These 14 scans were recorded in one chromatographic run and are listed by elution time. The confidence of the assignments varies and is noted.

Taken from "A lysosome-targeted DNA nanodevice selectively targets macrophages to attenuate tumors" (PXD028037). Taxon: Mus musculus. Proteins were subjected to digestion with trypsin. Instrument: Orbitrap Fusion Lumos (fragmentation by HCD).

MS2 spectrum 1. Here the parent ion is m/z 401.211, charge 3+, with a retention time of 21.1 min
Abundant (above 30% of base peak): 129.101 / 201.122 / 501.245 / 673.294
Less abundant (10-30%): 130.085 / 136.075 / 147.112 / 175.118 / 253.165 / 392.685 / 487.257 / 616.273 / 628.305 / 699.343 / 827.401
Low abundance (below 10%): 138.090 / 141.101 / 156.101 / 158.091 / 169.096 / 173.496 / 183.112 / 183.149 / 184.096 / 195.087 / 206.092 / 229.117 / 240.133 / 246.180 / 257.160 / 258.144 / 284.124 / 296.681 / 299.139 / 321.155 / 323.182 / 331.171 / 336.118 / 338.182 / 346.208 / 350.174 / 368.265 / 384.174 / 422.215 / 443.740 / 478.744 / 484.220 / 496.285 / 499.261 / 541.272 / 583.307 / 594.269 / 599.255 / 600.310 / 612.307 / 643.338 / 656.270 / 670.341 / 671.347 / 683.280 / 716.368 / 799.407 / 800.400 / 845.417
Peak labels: {"129.101": "y1-H2O", "130.085": "y1-NH3", "138.090": "y2++", "147.112": "y1", "201.122": "a2", "229.117": "b2", "257.160": "y2-H2O", "258.144": "y2-NH3", "331.171": "SSR internal", "346.208": "y3", "443.740": "y8++", "478.744": "y9-NH3++", "487.257": "y9++", "541.272": "b5-H2O", "643.338": "y6"}
Ranked matches:
  DLSSRPAEAQK | 99%

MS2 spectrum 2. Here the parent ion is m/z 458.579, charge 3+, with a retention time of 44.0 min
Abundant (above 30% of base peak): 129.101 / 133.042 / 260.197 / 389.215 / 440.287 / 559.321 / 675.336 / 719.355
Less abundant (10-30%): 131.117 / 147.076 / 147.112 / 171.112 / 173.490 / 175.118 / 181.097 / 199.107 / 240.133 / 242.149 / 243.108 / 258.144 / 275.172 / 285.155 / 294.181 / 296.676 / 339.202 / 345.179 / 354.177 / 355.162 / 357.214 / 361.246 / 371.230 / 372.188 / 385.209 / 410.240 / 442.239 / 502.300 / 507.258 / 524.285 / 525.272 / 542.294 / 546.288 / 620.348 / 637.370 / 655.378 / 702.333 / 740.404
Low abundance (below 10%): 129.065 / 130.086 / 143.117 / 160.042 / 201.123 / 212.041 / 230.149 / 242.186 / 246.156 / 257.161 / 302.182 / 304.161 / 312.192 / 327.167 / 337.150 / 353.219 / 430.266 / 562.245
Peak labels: {"129.101": "y1-H2O", "130.086": "y1-NH3", "133.042": "imm(C(cam))", "147.112": "y1", "230.149": "a2", "240.133": "b2-H2O", "257.161": "y2-H2O", "258.144": "b2", "275.172": "y2", "285.155": "VAN internal", "339.202": "b3-H2O", "357.214": "b3", "372.188": "y3-NH3", "389.215": "y3", "410.240": "b4-H2O", "502.300": "y4", "524.285": "b5-H2O", "525.272": "b5-NH3", "542.294": "b5", "559.321": "y5", "637.370": "b6-H2O", "655.378": "b6", "719.355": "y6"}
Ranked matches:
  EKVANLC(+57.02)GINQK | 99%

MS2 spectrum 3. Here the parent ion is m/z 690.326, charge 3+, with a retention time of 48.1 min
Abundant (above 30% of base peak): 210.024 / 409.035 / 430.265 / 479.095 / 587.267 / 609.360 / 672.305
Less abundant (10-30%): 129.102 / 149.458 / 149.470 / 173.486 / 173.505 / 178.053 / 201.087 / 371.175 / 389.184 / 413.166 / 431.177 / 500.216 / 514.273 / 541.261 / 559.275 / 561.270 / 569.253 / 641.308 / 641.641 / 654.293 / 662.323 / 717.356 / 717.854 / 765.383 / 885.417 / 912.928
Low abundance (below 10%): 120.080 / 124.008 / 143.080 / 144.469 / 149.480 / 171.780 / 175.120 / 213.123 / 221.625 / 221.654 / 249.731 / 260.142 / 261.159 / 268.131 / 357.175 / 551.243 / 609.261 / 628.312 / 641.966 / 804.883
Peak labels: {"120.080": "imm(F)", "175.120": "y1", "514.273": "y5", "628.312": "y6", "765.383": "y7", "804.883": "y15++", "912.928": "y17++"}
Ranked matches:
  FPSEMNAQGDKVHNPAGNR | 90%

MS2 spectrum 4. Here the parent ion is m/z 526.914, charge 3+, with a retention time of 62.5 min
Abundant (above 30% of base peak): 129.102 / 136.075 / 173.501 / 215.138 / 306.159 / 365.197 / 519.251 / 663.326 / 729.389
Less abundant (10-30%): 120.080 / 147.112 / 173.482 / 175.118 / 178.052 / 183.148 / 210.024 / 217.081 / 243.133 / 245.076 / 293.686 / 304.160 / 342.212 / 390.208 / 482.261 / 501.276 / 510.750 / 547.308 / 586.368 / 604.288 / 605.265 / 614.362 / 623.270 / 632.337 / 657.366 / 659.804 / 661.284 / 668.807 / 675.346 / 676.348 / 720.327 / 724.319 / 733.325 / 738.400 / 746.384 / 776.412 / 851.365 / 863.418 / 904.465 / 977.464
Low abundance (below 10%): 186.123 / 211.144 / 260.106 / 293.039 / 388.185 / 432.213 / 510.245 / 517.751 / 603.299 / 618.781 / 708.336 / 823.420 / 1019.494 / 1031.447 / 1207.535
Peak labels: {"175.118": "y1", "215.138": "a2", "243.133": "b2", "306.159": "y2", "510.245": "y8++", "510.750": "y8++ 13C", "604.288": "y10++", "659.804": "y11-H2O++", "663.326": "y5", "668.807": "y11++", "724.319": "y12-H2O++", "733.325": "y12++", "776.412": "y6", "904.465": "y7", "1019.494": "y8", "1207.535": "y10"}
Ranked matches:
  IEEGMDQINKDMR | 99%
Apparently also in the isolation window: SEKYDPMPLESQR (3+, m/z 527.25): b2 217.081, y3 390.208, y4 519.251, b5 623.270, y5 632.337, y6 729.389, b7 851.365

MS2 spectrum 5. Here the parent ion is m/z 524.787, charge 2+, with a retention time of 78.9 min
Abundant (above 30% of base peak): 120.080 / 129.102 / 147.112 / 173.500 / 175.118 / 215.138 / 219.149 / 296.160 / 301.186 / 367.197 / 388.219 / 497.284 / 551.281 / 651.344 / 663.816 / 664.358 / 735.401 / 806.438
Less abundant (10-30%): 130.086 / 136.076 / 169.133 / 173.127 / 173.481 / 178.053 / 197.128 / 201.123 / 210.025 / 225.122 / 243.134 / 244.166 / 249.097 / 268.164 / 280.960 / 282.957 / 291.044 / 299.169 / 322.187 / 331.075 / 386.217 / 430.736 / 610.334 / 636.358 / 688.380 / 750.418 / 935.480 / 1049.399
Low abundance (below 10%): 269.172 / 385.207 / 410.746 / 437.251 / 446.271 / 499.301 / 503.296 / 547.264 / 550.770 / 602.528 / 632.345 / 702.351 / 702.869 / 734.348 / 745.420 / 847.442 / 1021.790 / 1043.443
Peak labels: {"129.102": "y1-H2O", "130.086": "y1-NH3", "136.076": "imm(Y)", "147.112": "y1", "215.138": "a2", "225.122": "b2-H2O", "243.134": "b2", "296.160": "b3-H2O", "301.186": "y3", "367.197": "b4-H2O", "385.207": "b4", "388.219": "y4", "551.281": "y5", "664.358": "y6", "735.401": "y7", "806.438": "y8"}
Ranked matches:
  ELAALYSPGK | 99%

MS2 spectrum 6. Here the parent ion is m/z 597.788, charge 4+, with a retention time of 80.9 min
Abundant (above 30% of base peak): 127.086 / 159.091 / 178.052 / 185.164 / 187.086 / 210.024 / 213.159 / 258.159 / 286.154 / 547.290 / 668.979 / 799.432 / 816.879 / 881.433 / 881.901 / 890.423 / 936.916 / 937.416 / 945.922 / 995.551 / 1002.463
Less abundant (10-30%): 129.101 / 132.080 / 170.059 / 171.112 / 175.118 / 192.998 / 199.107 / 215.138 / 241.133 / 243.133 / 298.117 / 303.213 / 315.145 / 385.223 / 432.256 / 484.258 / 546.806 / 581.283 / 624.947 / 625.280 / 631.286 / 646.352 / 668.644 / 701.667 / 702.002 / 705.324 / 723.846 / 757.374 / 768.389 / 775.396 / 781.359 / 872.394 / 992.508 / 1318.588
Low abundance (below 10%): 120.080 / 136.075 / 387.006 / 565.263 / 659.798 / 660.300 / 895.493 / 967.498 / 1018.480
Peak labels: {"159.091": "imm(W)", "175.118": "y1", "185.164": "VL-CO internal", "213.159": "VL internal", "215.138": "LE-CO internal", "243.133": "LE internal", "258.159": "a2", "286.154": "b2", "303.213": "y2", "385.223": "b3", "432.256": "y3", "565.263": "y9-NH3++", "631.286": "y10++", "646.352": "y5", "659.798": "y11++", "660.300": "y11++ 13C", "668.644": "y17+++", "668.979": "y17+++ 13C", "701.667": "y18+++", "702.002": "y18+++ 13C", "723.846": "y12++", "775.396": "y6", "781.359": "y13++", "816.879": "y14++", "890.423": "y7", "936.916": "y16-H2O++", "937.416": "y16-NH3++", "945.922": "y16++", "1002.463": "y17++", "1018.480": "y8", "1318.588": "y11"}
Ranked matches:
  VWVLEEADKGDQQDEVDEKR | 99%

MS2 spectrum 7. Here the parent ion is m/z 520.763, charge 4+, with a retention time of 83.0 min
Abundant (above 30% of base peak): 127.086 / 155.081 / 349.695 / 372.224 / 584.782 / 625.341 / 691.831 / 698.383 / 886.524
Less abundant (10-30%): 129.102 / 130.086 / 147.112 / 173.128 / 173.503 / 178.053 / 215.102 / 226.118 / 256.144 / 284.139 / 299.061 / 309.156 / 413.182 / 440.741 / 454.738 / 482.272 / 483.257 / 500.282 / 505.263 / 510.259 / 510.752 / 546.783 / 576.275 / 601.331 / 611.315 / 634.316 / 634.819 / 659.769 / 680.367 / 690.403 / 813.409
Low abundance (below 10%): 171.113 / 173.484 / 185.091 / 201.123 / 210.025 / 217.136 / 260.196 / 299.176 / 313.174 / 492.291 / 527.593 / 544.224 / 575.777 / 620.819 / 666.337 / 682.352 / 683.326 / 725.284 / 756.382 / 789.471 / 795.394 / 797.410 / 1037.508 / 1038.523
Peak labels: {"129.102": "y1-H2O", "130.086": "y1-NH3", "147.112": "y1", "215.102": "VD internal", "226.118": "QP internal", "256.144": "PW-CO internal", "284.139": "PW internal", "313.174": "b5++", "349.695": "y6++", "372.224": "y3", "413.182": "EPW internal", "454.738": "b7++", "482.272": "y4-H2O", "483.257": "y4-NH3", "500.282": "y4", "510.259": "b8-H2O++", "510.752": "b8-NH3++", "527.593": "b13+++", "544.224": "PWEM internal", "575.777": "b9-H2O++", "584.782": "b9++", "601.331": "y5", "625.341": "b5", "634.316": "b10++", "634.819": "b10++ 13C", "680.367": "y6-H2O", "691.831": "b11++", "698.383": "y6", "795.394": "y7-H2O", "813.409": "y7", "1037.508": "b8"}
Ranked matches:
  KRNPEPWEMVDPTQPQK | 99%

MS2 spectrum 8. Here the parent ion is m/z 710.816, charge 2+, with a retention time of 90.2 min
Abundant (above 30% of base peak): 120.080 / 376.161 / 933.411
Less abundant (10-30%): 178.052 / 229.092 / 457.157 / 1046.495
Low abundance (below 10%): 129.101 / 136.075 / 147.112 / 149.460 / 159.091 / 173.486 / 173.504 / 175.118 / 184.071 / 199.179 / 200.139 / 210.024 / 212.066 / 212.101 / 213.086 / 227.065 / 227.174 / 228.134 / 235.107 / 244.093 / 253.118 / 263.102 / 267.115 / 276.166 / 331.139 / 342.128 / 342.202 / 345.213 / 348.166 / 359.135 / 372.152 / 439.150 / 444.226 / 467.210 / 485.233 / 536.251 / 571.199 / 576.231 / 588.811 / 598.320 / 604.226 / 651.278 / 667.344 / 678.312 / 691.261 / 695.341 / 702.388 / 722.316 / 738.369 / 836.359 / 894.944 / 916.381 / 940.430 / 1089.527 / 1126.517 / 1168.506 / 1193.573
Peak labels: {"120.080": "imm(F)", "199.179": "a2", "227.174": "b2", "235.107": "y2-H2O", "253.118": "y2", "342.202": "b3", "598.320": "b5", "691.261": "y6-H2O", "695.341": "b6-NH3", "1168.506": "b10"}
Ranked matches:
  LLDQQNPDEDFS | 90%

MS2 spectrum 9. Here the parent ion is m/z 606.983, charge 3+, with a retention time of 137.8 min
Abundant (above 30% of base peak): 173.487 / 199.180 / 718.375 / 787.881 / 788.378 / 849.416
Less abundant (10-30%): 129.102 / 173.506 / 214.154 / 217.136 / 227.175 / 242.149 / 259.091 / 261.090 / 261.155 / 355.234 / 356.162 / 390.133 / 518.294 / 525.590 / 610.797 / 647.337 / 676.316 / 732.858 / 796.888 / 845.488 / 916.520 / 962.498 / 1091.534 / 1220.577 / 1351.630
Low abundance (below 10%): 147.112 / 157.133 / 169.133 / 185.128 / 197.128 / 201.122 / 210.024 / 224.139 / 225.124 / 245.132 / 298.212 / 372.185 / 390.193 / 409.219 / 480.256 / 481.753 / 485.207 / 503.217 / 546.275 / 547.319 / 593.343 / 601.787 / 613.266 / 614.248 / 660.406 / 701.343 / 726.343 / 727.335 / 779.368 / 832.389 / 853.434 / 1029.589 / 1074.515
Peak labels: {"129.102": "y1-H2O", "147.112": "y1", "199.180": "a2", "214.154": "IQ-CO internal", "217.136": "LM-CO internal", "227.175": "b2", "242.149": "IQ internal", "245.132": "LM internal", "259.091": "EE internal", "261.090": "ME internal", "261.155": "y2", "355.234": "b3", "372.185": "y3-H2O", "390.133": "MEE internal", "390.193": "y3", "481.753": "y8++", "503.217": "LMEE internal", "518.294": "y4", "546.275": "y9++", "601.787": "y10-H2O++", "610.797": "y10++", "647.337": "y5", "676.316": "y11++", "701.343": "y6-NH3", "718.375": "y6", "732.858": "y12++", "787.881": "y13-H2O++", "788.378": "y13-NH3++", "796.888": "y13++", "832.389": "y7-NH3", "849.416": "y7", "853.434": "y14++", "962.498": "y8", "1074.515": "y9-NH3", "1091.534": "y9", "1220.577": "y10", "1351.630": "y11"}
Ranked matches:
  LIQLMEEIMAEKENK | 99%
Apparently also in the isolation window: ALLANALTSALR (2+, m/z 607.37): b2 185.128, b3 298.212, y5 547.319, y6 660.406, y8 845.488, y9 916.520

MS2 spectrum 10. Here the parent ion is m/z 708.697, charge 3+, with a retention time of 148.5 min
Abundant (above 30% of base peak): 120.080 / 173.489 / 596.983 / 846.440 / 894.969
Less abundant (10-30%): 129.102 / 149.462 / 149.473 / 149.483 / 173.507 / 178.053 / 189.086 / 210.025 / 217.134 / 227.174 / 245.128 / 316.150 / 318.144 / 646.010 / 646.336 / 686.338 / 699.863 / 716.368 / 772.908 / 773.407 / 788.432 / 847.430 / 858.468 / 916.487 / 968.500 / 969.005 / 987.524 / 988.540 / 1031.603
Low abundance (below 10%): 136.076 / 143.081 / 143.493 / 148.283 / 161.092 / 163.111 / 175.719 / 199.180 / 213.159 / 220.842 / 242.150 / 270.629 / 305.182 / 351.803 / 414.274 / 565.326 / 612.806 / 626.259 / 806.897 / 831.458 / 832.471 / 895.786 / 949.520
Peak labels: {"120.080": "imm(F)", "129.102": "y1-H2O", "161.092": "a2", "189.086": "b2", "305.182": "y3", "318.144": "b3-H2O", "596.983": "y15+++", "716.368": "y12++", "772.908": "y13++", "773.407": "y13++ 13C", "846.440": "y14++", "894.969": "y15++", "968.500": "y16++", "969.005": "y16++ 13C"}
Ranked matches:
  STFPFLESLRDHEFITGK | 90%

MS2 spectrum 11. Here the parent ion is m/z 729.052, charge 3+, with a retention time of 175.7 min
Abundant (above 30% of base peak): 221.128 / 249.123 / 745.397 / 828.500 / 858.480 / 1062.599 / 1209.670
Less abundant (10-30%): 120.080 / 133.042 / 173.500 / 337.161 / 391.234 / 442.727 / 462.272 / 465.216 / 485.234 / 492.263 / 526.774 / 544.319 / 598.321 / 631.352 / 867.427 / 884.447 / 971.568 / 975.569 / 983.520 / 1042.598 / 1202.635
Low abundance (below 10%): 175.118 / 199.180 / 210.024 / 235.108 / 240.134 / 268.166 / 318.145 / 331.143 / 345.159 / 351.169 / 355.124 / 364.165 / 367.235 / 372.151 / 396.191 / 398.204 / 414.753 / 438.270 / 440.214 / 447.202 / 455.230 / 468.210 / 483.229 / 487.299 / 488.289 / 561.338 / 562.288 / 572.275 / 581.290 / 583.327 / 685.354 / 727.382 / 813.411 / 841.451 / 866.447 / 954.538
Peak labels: {"133.042": "imm(C(cam))", "175.118": "y1", "331.143": "AVC(+57.02) internal", "345.159": "C(+57.02)AL internal", "355.124": "b3-NH3", "372.151": "b3", "468.210": "b4-NH3", "485.234": "b4", "487.299": "y5", "544.319": "y6", "581.290": "b5-NH3", "598.321": "b5", "631.352": "y7", "685.354": "b6", "727.382": "y8-H2O", "745.397": "y8", "813.411": "b7", "841.451": "y9-NH3", "858.480": "y9", "866.447": "b8-H2O", "867.427": "b8-NH3", "884.447": "b8", "954.538": "y10-NH3", "971.568": "y10", "983.520": "b9", "1042.598": "y11", "1202.635": "y12"}
Ranked matches:
  QNEIISQAVC(+57.02)ALLNSGGGVVR | 99%
Apparently also in the isolation window: TFFSFPAVVAPFK (2+, m/z 729.40): b2 249.123, y3 391.234, b3 396.191, y4 462.272, y5 561.338, y8 828.500, y9 975.569, y10 1062.599, y11 1209.670

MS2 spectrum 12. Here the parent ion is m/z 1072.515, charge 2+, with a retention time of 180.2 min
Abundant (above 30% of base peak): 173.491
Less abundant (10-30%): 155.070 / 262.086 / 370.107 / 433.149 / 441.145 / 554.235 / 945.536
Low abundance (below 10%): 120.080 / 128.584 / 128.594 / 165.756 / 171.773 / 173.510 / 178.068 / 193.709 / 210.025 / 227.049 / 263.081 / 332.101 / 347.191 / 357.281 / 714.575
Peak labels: {"120.080": "imm(F)", "262.086": "b2", "347.191": "y3", "433.149": "b4"}
Ranked matches:
  TC(+57.02)GNISVDDLAYFLEVAEK | 60%

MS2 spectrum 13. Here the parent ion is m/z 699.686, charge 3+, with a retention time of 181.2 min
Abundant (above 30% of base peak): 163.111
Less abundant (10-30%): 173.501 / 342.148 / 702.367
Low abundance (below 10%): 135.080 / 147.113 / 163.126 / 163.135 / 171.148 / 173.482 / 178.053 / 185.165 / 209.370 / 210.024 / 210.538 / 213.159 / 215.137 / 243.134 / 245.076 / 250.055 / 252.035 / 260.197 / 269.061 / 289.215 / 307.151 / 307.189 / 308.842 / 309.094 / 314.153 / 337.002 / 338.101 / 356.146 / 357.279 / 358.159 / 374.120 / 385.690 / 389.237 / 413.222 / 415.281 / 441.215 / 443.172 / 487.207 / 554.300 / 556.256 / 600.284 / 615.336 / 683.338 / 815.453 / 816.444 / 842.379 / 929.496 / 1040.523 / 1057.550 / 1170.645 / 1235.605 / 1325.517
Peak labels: {"147.113": "y1", "260.197": "y2", "314.153": "a3", "342.148": "b3", "356.146": "PEE internal", "358.159": "LED internal", "374.120": "EDE internal", "389.237": "y3", "413.222": "a4", "441.215": "b4", "554.300": "b5", "615.336": "y5", "683.338": "b6", "702.367": "y6", "815.453": "y7", "929.496": "y8", "1040.523": "y9-NH3", "1057.550": "y9", "1170.645": "y10"}
Ranked matches:
  (-17.03)-QMVVLEDELQNISPEELK | 99%

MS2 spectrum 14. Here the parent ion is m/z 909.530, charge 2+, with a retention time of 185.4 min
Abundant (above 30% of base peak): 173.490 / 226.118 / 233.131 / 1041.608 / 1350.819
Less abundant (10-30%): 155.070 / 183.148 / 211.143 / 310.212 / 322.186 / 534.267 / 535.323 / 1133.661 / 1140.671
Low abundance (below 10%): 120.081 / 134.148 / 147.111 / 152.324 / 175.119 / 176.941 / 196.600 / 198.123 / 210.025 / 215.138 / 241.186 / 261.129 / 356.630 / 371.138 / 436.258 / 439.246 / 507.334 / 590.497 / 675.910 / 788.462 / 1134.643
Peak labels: {"120.081": "imm(F)", "175.119": "y1", "215.138": "a2", "310.212": "PLV internal", "322.186": "y2", "436.258": "LPQP internal", "534.267": "y4", "535.323": "PQPLV internal", "675.910": "y12++", "788.462": "y14++", "1041.608": "y9", "1140.671": "y10", "1350.819": "y12"}
Ranked matches:
  ELPQPLVPALLLPDFR | 90%